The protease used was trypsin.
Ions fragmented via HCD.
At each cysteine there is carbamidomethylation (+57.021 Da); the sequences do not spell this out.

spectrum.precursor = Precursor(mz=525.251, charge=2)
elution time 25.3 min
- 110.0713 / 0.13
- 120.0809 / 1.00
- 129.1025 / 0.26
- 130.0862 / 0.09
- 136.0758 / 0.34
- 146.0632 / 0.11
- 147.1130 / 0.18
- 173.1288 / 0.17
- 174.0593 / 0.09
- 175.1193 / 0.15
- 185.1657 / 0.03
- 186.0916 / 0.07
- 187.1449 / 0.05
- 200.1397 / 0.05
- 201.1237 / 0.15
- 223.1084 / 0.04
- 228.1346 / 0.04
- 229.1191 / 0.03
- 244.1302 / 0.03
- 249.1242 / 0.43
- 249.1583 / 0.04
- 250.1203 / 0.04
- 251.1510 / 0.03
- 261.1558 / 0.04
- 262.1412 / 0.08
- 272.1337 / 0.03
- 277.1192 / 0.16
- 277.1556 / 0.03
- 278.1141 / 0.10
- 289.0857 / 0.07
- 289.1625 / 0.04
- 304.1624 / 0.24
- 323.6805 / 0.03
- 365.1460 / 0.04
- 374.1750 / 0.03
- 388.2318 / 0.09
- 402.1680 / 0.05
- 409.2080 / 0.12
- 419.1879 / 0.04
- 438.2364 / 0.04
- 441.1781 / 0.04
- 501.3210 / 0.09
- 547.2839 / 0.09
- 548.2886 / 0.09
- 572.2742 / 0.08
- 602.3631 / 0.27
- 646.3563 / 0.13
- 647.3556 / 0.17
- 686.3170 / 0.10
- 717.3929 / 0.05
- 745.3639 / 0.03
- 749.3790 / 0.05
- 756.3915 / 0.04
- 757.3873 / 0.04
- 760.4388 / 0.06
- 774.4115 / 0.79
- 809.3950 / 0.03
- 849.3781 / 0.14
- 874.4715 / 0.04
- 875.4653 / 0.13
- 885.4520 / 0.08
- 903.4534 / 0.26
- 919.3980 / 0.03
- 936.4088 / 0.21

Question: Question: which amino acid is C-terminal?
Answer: The residue is lysine (K).

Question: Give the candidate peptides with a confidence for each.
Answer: LSYNYFDK
Estimated confidence: 99%

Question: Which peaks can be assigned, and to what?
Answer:
- Imm-F, 120.0809
- Imm-Y, 136.0758
- y1-H2O, 129.1025
- y7, 936.4088
- y1, 147.1130
- a2, 173.1288
- b2, 201.1237
- y6, 849.3781
- y3, 409.2080
- y5, 686.3170
- y1-NH3, 130.0862
- y4, 572.2742
- y2, 262.1412
- internal SYN, 365.1460
- internal YNY, 441.1781
- y2-H2O, 244.1302
Probably co-isolated: FEGDTLVNR/2 at m/z 525.77, with y1 175.1193, b2 277.1192, y2 289.1625, y3 388.2318, y5 602.3631, y6 717.3929, y7 774.4115, y8 903.4534